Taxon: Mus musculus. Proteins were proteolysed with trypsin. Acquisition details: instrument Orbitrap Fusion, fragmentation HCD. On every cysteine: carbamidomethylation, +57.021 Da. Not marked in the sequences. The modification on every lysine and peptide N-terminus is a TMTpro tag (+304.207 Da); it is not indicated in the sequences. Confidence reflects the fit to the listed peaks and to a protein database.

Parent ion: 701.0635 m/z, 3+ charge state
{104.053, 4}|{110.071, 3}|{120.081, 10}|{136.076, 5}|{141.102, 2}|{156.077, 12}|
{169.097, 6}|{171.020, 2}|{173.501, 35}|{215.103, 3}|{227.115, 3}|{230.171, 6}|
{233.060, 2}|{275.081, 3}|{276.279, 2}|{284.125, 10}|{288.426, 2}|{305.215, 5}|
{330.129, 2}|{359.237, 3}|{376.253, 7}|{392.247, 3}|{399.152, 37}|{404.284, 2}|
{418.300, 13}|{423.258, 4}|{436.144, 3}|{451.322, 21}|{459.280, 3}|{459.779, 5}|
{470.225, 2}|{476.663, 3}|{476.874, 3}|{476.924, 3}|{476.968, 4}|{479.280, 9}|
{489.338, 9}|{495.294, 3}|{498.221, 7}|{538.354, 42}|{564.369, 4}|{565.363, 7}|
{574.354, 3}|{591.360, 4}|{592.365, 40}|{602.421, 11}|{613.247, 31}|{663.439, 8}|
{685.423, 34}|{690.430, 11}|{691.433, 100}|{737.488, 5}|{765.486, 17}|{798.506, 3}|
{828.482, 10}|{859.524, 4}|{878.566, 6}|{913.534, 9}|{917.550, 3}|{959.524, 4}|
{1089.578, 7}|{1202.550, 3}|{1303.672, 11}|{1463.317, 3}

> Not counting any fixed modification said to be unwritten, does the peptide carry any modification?
No, none to report.

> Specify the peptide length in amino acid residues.
It contains 14 residues.

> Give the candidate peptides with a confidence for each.
- SSLVPADDVDIFSK (prob. 0.99)

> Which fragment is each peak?
y1 451.32, y2 538.35, y3 685.42, y4 798.51, y5 913.53, b1 392.25, b2 479.28, b3 592.37, b4 691.43, b6 859.52, b8 1089.58, b10 1303.67, b3-H2O 574.35, a3 564.37, a4 663.44, int PA-CO 141.10, int PA 169.10, int DV 215.10, int PAD 284.13, int DDV 330.13, int PADD 399.15, int PADDV 498.22, int PADDVD 613.25, immonium F 120.08, whole tag 305.22

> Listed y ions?
y1, y2, y3, y4 and y5.

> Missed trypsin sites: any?
None present.

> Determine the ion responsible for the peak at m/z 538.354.
m/z 538.354 corresponds to y2, i.e. the last 2 residues (SK), charge 1+.

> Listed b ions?
b1, b2, b3, b4, b6, b8 and b10.